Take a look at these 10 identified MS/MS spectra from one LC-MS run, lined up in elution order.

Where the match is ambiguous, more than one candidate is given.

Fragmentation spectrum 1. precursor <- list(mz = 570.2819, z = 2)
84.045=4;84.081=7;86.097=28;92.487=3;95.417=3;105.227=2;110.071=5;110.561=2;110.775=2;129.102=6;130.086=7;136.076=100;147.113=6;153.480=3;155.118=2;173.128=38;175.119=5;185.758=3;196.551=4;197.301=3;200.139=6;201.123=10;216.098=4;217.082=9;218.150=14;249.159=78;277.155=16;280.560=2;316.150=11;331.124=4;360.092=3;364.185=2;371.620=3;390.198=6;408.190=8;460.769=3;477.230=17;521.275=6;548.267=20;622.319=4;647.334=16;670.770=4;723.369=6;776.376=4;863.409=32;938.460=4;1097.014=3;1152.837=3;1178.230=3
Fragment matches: y1 +K 147.113 | y2 +A 218.150 | y4 +GD 390.198 | y5 +S 477.230 | y6 +A 548.267 | y7 +V 647.334 | y8 +E 776.376 | y9 +S 863.409 | b2 +YL 277.155 | b3 +S 364.185 | y1-H2O 129.102 | y1-NH3 130.086 | y2-H2O 200.139 | y2-NH3 201.123 | y3-NH3 316.150 | a2 249.159 | internal ASG 216.098 | internal SE 217.082 | internal ASGD 331.124 | imm(E-H2O) 84.045 | imm(K-NH3) 84.081 | imm(L/I) 86.097 | imm(Y) 136.076
Rank 1: YLSEVASGDAK
Estimated probability: 99%
Cleavages seen: 8 of 10 | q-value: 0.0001 | Observed mass: 1138.549 Da | Residues whose order the peaks leave open: Y1-L2, G8-D9

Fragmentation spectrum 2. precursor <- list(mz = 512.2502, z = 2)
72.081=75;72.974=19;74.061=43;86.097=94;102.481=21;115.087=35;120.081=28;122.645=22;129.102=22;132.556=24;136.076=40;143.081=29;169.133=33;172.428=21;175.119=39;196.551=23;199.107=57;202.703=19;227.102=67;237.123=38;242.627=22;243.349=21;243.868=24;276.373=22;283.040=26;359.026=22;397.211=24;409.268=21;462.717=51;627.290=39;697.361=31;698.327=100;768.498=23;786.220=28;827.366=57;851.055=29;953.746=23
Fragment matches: y1 +R 175.119 | y5 627.290 | y6 +A 698.327 | y7 +E 827.366 | y8++ +P 462.717 | b4 397.211 | a2 169.133 | imm(V) 72.081 | imm(F) 120.081
Rank 1: VPEASMFSR
Estimated probability: 99%
Cleavages seen: 5 of 8 | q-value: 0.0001 | Observed mass: 1022.486 Da | Residues whose order the peaks leave open: S5-S8

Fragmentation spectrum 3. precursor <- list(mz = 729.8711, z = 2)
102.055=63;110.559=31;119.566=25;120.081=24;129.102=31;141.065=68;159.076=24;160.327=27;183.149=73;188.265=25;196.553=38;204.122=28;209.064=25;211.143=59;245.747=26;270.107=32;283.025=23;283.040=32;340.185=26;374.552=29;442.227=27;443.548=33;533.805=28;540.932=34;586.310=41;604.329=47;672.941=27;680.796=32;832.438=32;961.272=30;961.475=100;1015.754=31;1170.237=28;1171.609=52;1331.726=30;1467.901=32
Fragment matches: y5 604.329 | y7 +EV 832.438 | y8 +E 961.475 | y10 +PI 1171.609 | y10++ 586.310 | b2 +GT 159.076 | y1-H2O 129.102 | b2-H2O 141.065 | b3-H2O 270.107 | internal EPI 340.185 | imm(E) 102.055
Rank 1: GTEPIEEVTEQVK
Estimated probability: 90%
Cleavages seen: 5 of 12 | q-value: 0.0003 | Observed mass: 1457.728 Da | Residues whose order the peaks leave open: G1-T2, P4-I5, E7-V8, T9-K13

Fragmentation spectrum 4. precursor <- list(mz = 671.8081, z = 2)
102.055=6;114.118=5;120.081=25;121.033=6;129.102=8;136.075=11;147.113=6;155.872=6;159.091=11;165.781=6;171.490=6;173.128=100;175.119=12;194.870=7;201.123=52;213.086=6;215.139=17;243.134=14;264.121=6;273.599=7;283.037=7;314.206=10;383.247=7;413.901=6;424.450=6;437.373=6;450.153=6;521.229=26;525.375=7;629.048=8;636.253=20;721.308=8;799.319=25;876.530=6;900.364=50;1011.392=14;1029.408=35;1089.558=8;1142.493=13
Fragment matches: y1 +R 175.119 | y3 +C(cam)W 521.229 | y4 +D 636.253 | y5 +Y 799.319 | y6 +T 900.364 | y7 +E 1029.408 | y8 +L 1142.493 | b2 +SL 201.123 | b3 +L 314.206 | y7-H2O 1011.392 | a2 173.128 | internal LE-CO 215.139 | internal LE 243.134 | imm(E) 102.055 | imm(Y) 136.075 | imm(W) 159.091
Rank 1: SLLETYDC(cam)WR
Estimated probability: 99%
Cleavages seen: 7 of 9 | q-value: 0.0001 | Observed mass: 1341.602 Da | Residues whose order the peaks leave open: S1-L2, C8-W9

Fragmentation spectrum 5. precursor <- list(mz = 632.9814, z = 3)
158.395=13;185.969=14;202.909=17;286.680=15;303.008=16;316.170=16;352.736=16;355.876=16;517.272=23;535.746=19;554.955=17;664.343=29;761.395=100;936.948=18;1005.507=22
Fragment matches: y5 517.272 | y6 +F 664.343 | y7 +P 761.395 | b9 1005.507
Rank 1: GEFVKPEAFMPFSTGPR
Estimated probability: 90%
Cleavages seen: 4 of 16 | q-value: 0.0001 | Observed mass: 1895.922 Da | Residues whose order the peaks leave open: G1-F9, S13-R17

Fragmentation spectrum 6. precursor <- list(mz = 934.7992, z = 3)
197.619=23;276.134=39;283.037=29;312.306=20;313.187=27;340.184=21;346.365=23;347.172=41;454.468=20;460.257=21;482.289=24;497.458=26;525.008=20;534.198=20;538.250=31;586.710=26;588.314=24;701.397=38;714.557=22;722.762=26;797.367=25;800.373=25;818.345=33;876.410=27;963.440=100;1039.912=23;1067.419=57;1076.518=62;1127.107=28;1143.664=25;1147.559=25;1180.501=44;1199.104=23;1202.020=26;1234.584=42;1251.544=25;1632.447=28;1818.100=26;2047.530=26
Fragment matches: y8 876.410 | y9 +S 963.440 | y10 +I 1076.518 | y11 +A 1147.559 | y12 +S 1234.584 | b2 +FQ 276.134 | b3 +A 347.172 | b4 +L 460.257 | b5 +Q 588.314 | b6 +I 701.397 | internal QAL 313.187 | internal IPE 340.184 | internal PEPVD 538.250
Rank 1: FQALQIPEPVDTQTSAISAQEAESNK
Estimated probability: 90%
Cleavages seen: 10 of 25 | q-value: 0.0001 | Observed mass: 2801.376 Da | Residues whose order the peaks leave open: F1-Q2, P7-T14, A19-K26

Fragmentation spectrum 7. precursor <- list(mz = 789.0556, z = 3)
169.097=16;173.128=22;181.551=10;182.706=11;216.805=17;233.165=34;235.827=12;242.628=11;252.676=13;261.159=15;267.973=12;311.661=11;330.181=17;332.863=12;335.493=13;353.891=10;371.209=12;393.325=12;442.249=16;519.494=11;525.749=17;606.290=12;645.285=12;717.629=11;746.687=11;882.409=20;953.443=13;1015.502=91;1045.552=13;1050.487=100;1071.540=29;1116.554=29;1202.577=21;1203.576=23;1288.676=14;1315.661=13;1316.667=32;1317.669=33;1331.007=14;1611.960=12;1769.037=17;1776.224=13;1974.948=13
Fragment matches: y5 606.290 | y7 +FE 882.409 | y8 +A 953.443 | y9 +P 1050.487 | y9++ 525.749 | b10 1071.540 | b11 +M 1202.577 | b12 +I 1315.661 | internal PAFEAE 645.285 | b11 M+1 1203.576
Rank 1: AERGEVTLSQMIPAFEAEC(cam)VK
Estimated probability: 90%
Cleavages seen: 6 of 20 | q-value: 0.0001 | Observed mass: 2364.145 Da | Residues whose order the peaks leave open: A1-Q10, F15-E16, A17-K21

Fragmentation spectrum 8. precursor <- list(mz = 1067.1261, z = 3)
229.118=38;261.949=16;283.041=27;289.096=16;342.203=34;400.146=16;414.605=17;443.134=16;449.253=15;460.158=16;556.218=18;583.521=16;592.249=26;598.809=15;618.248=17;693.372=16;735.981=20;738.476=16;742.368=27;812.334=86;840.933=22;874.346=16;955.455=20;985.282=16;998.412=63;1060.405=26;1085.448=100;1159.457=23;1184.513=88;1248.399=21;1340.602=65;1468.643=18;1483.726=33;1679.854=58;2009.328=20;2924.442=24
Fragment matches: y5 592.249 | y7 +GY 812.334 | y8 +W 998.412 | y9 +S 1085.448 | y10 +V 1184.513 | y12 +GV 1340.602 | b11 1060.405 | b12 +V 1159.457 | internal C(cam)Q 289.096 | internal C(cam)NGQ 460.158
Rank 1: DSC(cam)QGDSGGPVVC(cam)NGQLQGVVSWGYGC(cam)AER
Estimated probability: 90%
Cleavages seen: 8 of 29 | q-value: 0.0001 | Observed mass: 3198.356 Da | Residues whose order the peaks leave open: D1-V11, C13-Q18, G19-V20, G24-Y25, G26-R30

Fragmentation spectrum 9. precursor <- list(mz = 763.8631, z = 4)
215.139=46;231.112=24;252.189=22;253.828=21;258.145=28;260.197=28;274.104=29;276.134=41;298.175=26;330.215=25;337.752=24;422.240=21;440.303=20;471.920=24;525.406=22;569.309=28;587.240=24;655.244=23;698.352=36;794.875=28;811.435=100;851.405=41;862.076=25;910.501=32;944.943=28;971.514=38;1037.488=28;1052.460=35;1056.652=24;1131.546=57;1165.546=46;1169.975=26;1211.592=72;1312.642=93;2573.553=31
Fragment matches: y2 +LK 260.197 | y9 971.514 | y10 +C(cam) 1131.546 | y14++ 794.875 | y15++ +L 851.405 | b3 +GAF 276.134 | b10 1052.460 | b11 +I 1165.546
Rank 1: GAFFGEGKEEIWLDDVQC(cam)TGHESSLLK
Estimated probability: 90%
Cleavages seen: 8 of 26 | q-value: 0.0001 | Observed mass: 3051.423 Da | Residues whose order the peaks leave open: G1-F3, F4-E10, D14-Q17, T19-L25, L26-K27

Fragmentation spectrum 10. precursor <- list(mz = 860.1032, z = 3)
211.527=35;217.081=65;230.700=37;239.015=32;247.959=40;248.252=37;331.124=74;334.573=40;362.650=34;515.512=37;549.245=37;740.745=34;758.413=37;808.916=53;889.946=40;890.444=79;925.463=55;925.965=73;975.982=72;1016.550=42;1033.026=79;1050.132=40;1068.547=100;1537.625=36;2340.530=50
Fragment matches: y6 758.413 | y15++ 889.946 | y16++ +A 925.463 | y17++ +T 975.982 | b2 +SE 217.081 | b3 +N 331.124 | y15++ M+1 890.444 | y16++ M+1 925.965
Rank 1: SENIALTAYSPFGSPERPPELFR
Estimated probability: 90%
Cleavages seen: 6 of 22 | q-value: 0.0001 | Observed mass: 2577.288 Da | Residues whose order the peaks leave open: S1-E2, I4-L6, Y9-R17, P18-R23

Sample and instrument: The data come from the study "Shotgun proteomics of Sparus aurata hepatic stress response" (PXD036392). The material is from Sparus aurata. Recorded for this sample: material: liver; trial: net handling; time: 45 days. Proteins were cut into peptides with trypsin. Instrument of acquisition: Q Exactive.